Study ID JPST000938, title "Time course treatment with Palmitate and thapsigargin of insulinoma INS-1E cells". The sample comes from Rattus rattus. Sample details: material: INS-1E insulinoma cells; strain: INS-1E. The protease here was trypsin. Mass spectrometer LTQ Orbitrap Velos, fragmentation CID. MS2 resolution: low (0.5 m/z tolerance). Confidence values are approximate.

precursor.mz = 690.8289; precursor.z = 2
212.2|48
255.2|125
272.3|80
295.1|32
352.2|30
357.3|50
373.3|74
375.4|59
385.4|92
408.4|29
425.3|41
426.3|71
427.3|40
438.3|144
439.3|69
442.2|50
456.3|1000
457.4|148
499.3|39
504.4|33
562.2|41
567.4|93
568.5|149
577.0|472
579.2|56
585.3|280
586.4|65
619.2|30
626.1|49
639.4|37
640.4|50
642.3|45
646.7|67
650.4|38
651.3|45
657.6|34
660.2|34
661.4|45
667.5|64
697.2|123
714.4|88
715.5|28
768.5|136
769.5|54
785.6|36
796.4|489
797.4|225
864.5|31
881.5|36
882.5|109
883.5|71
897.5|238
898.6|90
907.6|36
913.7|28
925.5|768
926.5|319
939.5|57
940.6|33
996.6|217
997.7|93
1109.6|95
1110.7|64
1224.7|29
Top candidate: (+42.01)-ADRGGPAEEPSPR (99%)
Modified residues: acetylation on the N-terminus | Monoisotopic mass: 1379.6430 Da | Precursor mass error: +0.2 ppm | Matched intensity: 80% | Bonds covered: 9 of 12 | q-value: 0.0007 | Precursor neutral mass: 1379.643 Da | Order not fixed by the main ion series: A1-D2, P10-S11, P12-R13
Marked peaks:
  272.3 y2 +PR
  456.3 y4 +PS
  585.3 y5 +E
  714.4 y6 +E
  785.6 y7 +A
  882.5 y8 +P
  939.5 y9 +G
  996.6 y10 +G
  577.0 y11++ +R
  385.4 b3 +(+42.01)-ADR
  442.2 b4 +G
  499.3 b5 +G
  667.5 b7 +PA
  796.4 b8 +E
  925.5 b9 +E
  1109.6 b11 +PS
  255.2 y2-NH3
  438.3 y4-H2O
  567.4 y5-H2O
  864.5 y8-H2O
  425.3 b4-NH3
  650.4 b7-NH3
  907.6 b9-H2O
  357.3 a3
  639.4 a7
  897.5 a9
  768.5 a8 or y7-NH3
  457.4 y4 iso1
  586.4 y5 iso1
  715.5 y6 iso1
  797.4 b8 iso1
  883.5 y8 iso1
  926.5 b9 iso1
  940.6 y9 iso1
  997.7 y10 iso1
  1110.7 b11 iso1